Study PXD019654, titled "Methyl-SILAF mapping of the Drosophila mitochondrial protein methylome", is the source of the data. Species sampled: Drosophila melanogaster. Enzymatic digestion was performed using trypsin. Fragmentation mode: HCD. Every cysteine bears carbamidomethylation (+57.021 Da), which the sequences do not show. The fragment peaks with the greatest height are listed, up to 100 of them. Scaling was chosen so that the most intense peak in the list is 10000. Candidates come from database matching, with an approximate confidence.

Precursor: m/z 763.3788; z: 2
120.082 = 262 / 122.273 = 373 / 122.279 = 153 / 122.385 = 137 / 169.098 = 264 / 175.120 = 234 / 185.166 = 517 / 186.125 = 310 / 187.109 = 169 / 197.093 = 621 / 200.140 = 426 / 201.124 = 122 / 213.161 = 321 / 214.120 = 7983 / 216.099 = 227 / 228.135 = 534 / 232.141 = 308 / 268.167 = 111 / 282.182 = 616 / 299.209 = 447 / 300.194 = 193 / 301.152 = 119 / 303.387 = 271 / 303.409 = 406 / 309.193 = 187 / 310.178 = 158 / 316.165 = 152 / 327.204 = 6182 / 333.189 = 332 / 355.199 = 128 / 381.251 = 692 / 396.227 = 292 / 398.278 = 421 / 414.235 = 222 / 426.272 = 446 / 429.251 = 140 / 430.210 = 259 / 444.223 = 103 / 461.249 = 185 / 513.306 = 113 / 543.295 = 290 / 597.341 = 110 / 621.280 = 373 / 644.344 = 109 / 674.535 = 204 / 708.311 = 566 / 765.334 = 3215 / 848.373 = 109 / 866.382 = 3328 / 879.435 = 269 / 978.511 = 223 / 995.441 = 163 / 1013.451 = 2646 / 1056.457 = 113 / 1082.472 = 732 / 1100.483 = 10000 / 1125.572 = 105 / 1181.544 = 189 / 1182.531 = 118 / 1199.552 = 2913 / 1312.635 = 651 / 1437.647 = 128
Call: VNLVSFTGSCQTGR (confident)
Calculated monoisotopic mass: 1524.7355 Da | Precursor mass error: +5.0 ppm | Explained intensity: 90% | Backbone bonds with an ion: 12 of 13 | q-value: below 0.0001 | Source protein: aldehyde dehydrogenase (NAD(+)) (Aldh7A1, Q8SXQ1) | Taxon: Drosophila melanogaster | Neutral mass: 1524.743 Da
Fragment ions: {"imm(F)": 120.082, "VS-H2O internal": 169.098, "y1+": 175.120, "LV-CO internal": 185.166, "a2+": 186.125, "VS internal": 187.109, "b2-NH3+": 197.093, "NL-CO internal": 200.140, "LV internal": 213.161, "b2+": 214.120, "NL internal": 228.135, "y2+": 232.141, "LVS-H2O internal": 282.182, "a3+": 299.209, "LVS internal": 300.194, "b3-H2O+": 309.193, "b3-NH3+": 310.178, "y3-NH3+": 316.165, "b3+": 327.204, "y3+": 333.189, "a4+": 398.278, "NLVS internal": 414.235, "b4+": 426.272, "y4-NH3+": 444.223, "y4+": 461.249, "b5+": 513.306, "y5+": 621.280, "y6+": 708.311, "y7+": 765.334, "y8-H2O+": 848.373, "y8+": 866.382, "y9-H2O+": 995.441, "y9+": 1013.451, "y10-H2O+": 1082.472, "y10+": 1100.483, "y11-H2O+": 1181.544, "y11-NH3+": 1182.531, "y11+": 1199.552, "y12+": 1312.635}